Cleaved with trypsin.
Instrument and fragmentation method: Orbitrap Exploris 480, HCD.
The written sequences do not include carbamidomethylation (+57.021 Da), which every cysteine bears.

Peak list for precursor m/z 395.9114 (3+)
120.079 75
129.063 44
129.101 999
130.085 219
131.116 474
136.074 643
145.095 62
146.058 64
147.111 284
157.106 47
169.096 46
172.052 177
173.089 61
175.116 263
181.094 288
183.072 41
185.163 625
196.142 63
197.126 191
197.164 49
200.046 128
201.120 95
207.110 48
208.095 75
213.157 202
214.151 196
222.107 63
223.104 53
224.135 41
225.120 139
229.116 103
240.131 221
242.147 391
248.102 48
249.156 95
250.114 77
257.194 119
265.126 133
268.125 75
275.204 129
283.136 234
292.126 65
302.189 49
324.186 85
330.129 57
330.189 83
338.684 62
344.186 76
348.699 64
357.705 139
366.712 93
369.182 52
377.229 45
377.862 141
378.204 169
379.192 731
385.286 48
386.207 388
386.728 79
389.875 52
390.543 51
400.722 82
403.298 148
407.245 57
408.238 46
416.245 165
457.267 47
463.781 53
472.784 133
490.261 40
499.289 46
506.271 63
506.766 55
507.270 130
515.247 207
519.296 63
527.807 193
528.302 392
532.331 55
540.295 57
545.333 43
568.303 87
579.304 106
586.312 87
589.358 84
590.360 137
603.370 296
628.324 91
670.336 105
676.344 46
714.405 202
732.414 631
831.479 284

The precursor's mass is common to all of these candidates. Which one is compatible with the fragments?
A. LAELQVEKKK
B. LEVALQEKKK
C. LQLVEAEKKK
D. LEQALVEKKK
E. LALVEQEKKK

The answer is C. b and y ions with a match: 3 for A, 3 for B, 11 for C, 3 for D and 3 for E.

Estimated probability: 0.99
Assigned peaks:
m/z 147.111: y(1)
m/z 275.204: y(2)
m/z 403.298: y(3)
m/z 532.331: y(4)
m/z 603.370: y(5)
m/z 302.189: y(5)++
m/z 732.414: y(6)
m/z 366.712: y(6)++
m/z 831.479: y(7)
m/z 416.245: y(7)++
m/z 472.784: y(8)++
m/z 242.147: b(2)
m/z 129.101: y(1)-H2O
m/z 130.085: y(1)-NH3
m/z 257.194: y(2)-H2O
m/z 385.286: y(3)-H2O
m/z 714.405: y(6)-H2O
m/z 357.705: y(6)-H2O++
m/z 407.245: y(7)-H2O++
m/z 463.781: y(8)-H2O++
m/z 527.807: y(9)-H2O++
m/z 528.302: y(9)-NH3++
m/z 224.135: b(2)-H2O
m/z 225.120: b(2)-NH3
m/z 214.151: a(2)
m/z 457.267: internal AEKK